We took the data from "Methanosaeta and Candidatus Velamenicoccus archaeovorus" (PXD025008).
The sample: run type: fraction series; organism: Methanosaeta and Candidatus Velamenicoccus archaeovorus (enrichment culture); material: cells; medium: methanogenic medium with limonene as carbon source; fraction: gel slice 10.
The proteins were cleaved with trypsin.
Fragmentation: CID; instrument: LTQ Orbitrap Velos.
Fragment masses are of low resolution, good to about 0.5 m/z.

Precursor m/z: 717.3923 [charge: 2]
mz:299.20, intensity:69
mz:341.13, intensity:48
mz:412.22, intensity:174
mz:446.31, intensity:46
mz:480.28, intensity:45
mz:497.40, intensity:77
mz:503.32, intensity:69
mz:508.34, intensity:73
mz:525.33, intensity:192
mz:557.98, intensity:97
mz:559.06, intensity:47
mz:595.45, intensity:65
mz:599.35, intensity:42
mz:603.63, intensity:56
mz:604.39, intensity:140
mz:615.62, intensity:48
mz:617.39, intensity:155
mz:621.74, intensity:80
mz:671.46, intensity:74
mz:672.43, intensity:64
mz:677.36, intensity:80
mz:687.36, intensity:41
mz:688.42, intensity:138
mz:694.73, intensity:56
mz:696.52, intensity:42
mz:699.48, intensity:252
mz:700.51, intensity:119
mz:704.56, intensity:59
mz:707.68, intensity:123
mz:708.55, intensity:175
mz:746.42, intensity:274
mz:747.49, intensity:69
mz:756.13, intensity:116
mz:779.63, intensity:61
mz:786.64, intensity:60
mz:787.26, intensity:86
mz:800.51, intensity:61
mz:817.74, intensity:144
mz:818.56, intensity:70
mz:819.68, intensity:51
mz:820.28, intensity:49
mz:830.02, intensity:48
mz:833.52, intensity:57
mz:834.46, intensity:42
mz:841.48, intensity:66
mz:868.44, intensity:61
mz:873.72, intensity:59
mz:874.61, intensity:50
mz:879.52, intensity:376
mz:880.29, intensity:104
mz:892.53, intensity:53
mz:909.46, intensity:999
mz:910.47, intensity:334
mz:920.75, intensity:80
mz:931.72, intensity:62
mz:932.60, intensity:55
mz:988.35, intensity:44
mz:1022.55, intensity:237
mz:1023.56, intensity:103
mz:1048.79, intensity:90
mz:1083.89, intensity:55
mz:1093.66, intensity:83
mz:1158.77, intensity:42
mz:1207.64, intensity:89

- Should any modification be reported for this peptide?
  No, nothing to report.

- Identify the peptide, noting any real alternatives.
    LLNAIYENGGITR (0.99)

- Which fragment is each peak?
  446.31 (y4); 503.32 (y5); 617.39 (y6); 746.42 (y7); 909.46 (y8); 1022.55 (y9); 1093.66 (y10); 1207.64 (y11); 604.39 (y11^2+); 341.13 (b3); 412.22 (b4); 525.33 (b5); 688.42 (b6); 1158.77 (b11); 599.35 (y6-H2O); 892.53 (y8-NH3); 508.34 (b5-NH3); 671.46 (b6-NH3); 800.51 (b7-NH3); 497.40 (a5); 708.55 (precursor-H2O^2+); 747.49 (y7 iso1); 910.47 (y8 iso1); 1023.56 (y9 iso1)

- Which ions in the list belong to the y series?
  y4, y5, y6, y7, y8, y9, y10 and y11.

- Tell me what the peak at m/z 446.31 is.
  mz=446.31; ion=y4; description=the last 4 residues (GITR), charge 1+

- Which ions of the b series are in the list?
  b3, b4, b5, b6 and b11.